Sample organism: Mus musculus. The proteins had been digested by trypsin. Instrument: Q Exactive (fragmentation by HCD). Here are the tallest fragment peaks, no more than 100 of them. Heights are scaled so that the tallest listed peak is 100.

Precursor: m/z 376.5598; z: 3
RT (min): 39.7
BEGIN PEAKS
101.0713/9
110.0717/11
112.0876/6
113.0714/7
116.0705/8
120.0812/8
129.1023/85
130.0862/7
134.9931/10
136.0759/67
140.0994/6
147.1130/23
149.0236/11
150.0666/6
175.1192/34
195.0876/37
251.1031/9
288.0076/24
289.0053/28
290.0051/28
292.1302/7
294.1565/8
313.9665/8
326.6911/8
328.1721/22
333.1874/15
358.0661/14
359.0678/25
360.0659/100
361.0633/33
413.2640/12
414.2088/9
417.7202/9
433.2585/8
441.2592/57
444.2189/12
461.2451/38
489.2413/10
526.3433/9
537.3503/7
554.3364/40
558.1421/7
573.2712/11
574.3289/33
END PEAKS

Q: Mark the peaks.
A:
| m/z | ion |
|---|---|
| 175.1192 | y1 +R |
| 333.1874 | y3 +GT |
| 461.2451 | y4 +Q |
| 574.3289 | y5 +L |
| 328.1721 | b3 +RGN |
| 441.2592 | b4 +L |
| 554.3364 | b5 +L |
| 444.2189 | y4-17 |
| 413.2640 | a4 |
| 526.3433 | a5 |
| 101.0713 | Imm-Q |
| 112.0876 | Imm-R-17 |

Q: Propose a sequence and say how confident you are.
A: RGNLLLQGTR (99%)

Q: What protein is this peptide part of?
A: Chondroitin sulfate proteoglycan 4 (Cspg4, Q8VHY0), residues 836 to 845.